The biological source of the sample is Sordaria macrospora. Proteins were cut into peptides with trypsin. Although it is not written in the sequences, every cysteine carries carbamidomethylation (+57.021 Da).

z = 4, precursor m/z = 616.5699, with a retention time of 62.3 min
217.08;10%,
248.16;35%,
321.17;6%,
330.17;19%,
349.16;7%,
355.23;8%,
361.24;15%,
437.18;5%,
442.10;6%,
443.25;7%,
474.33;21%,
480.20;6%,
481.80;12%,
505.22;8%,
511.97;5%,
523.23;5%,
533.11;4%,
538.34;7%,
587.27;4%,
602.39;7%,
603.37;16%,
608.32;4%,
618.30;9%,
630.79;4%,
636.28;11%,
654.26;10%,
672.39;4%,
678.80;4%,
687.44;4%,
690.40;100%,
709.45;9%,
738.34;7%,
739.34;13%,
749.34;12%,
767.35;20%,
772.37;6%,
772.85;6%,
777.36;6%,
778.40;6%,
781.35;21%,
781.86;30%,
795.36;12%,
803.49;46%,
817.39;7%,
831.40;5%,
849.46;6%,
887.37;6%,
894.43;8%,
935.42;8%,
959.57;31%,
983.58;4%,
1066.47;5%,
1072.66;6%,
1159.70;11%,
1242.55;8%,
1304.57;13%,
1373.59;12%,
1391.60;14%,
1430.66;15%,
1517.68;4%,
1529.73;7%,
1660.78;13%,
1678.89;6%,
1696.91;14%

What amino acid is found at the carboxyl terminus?
Lysine, symbol K.

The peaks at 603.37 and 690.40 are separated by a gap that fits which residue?
The residue mass of serine (S) is 87.03, which matches the gap of 87.03.

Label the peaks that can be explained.
248.16 y2 +TK; 361.24 y3 +I; 474.33 y4 +L; 603.37 y5 +E; 690.40 y6 +S; 803.49 y7 +L; 959.57 y9 +GV; 1072.66 y10 +I; 1159.70 y11 +S; 1696.91 y16; 480.20 b5; 654.26 b7 +SS; 767.35 b8 +I; 1066.47 b11 +PSD; 1304.57 b13 +HT; 1391.60 b14 +S; 781.35 b16^2 +IG; 1660.78 b17 +V; 672.39 y6-18; 1678.89 y16-18; 749.34 b8-18; 1373.59 b14-18; 217.08 int. SE; 330.17 int. LSE; 349.16 int. PGGH; 437.18 int. PSDH; 443.25 int. LSEL; 523.23 int. PGGHSS; 781.86 b16^2 isotope

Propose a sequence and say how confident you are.
MPGGHSSIPSDHTSIGVLSELITK 99%

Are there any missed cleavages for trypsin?
None were missed.

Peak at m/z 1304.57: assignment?
The ion b13 accounts for m/z 1304.57: the first 13 residues (MPGGHSSIPSDHT), charge 1+.

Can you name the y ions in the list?
y2, y3, y4, y5, y6, y7, y9, y10, y11 and y16.